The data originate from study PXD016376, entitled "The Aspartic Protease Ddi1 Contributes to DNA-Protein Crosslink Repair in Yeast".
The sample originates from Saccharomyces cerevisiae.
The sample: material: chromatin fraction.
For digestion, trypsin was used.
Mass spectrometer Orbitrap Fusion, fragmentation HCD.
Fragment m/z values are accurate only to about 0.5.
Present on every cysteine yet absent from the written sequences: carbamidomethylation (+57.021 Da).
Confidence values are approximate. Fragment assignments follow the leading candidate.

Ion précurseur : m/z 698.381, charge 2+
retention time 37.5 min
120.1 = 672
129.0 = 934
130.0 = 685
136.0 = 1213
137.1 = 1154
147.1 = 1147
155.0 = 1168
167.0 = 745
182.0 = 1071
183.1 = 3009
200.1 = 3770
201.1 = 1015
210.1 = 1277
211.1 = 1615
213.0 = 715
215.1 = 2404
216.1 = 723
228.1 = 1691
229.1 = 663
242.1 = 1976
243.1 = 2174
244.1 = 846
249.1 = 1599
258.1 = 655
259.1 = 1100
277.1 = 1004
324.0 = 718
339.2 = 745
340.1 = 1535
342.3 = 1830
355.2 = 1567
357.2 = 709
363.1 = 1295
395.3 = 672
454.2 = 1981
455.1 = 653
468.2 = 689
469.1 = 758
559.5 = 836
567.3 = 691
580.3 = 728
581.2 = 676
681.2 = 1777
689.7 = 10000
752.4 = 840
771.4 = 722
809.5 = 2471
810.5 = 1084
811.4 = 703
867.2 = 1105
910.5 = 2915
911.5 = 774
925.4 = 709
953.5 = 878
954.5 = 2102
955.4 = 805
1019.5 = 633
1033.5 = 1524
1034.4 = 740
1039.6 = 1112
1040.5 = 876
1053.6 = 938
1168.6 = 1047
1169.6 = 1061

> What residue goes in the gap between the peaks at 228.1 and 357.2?
The difference is 129.1, which corresponds to glutamate (E), residue mass 129.0.

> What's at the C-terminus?
Lysine (K).

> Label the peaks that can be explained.
155.0 y(1), 242.1 y(2), 355.2 y(3), 454.2 y(4), 567.3 y(5), 752.4 y(7), 809.5 y(8), 910.5 y(9), 1039.6 y(10), 1168.6 y(11), 228.1 b(2), 357.2 b(3), 210.1 b(2)-H2O, 211.1 b(2)-NH3, 339.2 b(3)-H2O, 340.1 b(3)-NH3, 468.2 b(4)-H2O, 469.1 b(4)-NH3, 925.4 b(9)-NH3, 200.1 a(2), 689.7 p-H2O²⁺, 455.1 y(4)+i, 810.5 y(8)+i, 911.5 y(9)+i, 1040.5 y(10)+i

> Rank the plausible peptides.
QVEETGANIVLSK[+8.0142] (0.99)

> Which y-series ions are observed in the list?
y1, y2, y3, y4, y5, y7, y8, y9, y10 and y11.